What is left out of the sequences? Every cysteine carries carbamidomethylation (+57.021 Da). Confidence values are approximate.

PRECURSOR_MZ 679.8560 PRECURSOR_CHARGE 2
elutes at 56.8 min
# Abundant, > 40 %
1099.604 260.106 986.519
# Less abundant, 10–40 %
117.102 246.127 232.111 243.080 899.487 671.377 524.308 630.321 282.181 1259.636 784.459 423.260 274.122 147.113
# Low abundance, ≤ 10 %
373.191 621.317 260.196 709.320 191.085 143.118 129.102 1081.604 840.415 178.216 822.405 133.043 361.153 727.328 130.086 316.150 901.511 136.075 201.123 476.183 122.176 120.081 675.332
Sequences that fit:
1. VCLSDLFTYLK - high
Mods: only the fixed ones
Explained intensity: 81%
Bonds covered: 10 of 10
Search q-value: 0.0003
Observed mass: 1357.697 Da
Peptide ends: one end was not made by the enzyme
What each peak is: 120.081: immonium F, 129.102: y1-H2O, 130.086: y1-NH3, 133.043: immonium C(cam), 136.075: immonium Y, 147.113: y1, 201.123: int(LS), 232.111: a2, 246.127: int(CL-CO), 260.106: b2, 260.196: y2, 274.122: int(CL), 316.150: int(LSD), 361.153: int(CLS), 373.191: b3, 423.260: y3, 476.183: int(CLSD), 524.308: y4, 621.317: y10-H2O++, 630.321: y10++, 671.377: y5, 784.459: y6, 899.487: y7, 986.519: y8, 1099.604: y9, 1259.636: y10

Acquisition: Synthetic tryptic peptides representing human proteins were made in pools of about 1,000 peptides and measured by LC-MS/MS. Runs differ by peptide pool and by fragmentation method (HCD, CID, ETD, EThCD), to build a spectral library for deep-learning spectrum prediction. How were the spectra acquired? On Orbitrap Fusion ETD, using HCD. Sample: chemically synthesised peptides.